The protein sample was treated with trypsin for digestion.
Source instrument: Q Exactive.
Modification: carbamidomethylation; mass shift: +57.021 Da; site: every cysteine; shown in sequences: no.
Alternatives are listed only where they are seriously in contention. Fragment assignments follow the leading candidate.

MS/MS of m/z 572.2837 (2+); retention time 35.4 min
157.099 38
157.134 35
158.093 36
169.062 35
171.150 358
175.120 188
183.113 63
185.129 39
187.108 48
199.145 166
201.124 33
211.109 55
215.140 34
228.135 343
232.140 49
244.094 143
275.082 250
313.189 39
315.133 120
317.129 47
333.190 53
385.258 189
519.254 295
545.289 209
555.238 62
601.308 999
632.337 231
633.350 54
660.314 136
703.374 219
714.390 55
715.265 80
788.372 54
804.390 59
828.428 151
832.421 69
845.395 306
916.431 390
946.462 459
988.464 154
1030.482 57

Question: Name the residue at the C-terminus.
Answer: R (arginine).

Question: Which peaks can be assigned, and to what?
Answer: y1 +R at 175.120 | y3 +PI at 385.258 | y4 +C at 545.289 | y5 +D at 660.314 | y6 +Q at 788.372 | y7 +G at 845.395 | y8 +A at 916.431 | y9 +N at 1030.482 | b2 +LN at 228.135 | y1-NH3 at 158.093 | b2-NH3 at 211.109

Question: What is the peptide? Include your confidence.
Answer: LNAGQDCPIR [near certain, 99%]

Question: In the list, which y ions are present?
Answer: y1, y3, y4, y5, y6, y7, y8 and y9.

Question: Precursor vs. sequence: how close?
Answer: The expected m/z is 572.2824, making the error +2.3 ppm.